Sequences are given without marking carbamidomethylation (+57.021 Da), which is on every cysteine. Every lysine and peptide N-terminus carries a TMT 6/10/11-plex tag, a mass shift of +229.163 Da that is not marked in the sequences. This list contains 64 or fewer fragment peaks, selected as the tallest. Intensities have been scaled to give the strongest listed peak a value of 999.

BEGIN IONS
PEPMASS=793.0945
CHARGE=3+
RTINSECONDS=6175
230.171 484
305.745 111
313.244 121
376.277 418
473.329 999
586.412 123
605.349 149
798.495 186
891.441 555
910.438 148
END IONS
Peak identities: 230.171 is cleaved tag; 376.277 is y1; 473.329 is y2; 586.412 is y3; 605.349 is b3; 891.441 is b6
Ranking:
* FLDGNDLTLADCNLLPK	90%
Elemental formula: C100[13C]8H175N23[15N]2O32S; Theoretical neutral mass: 2376.2765 Da; Cleavages seen: 5 of 16; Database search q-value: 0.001; Taxon: Danio rerio; Residues the ladder does not order: F1-D3, G4-D6, L7-L14

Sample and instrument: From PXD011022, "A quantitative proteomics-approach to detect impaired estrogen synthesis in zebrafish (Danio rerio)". Taxonomy: Danio rerio. The enzyme used for digestion was trypsin. Data were collected on Q Exactive.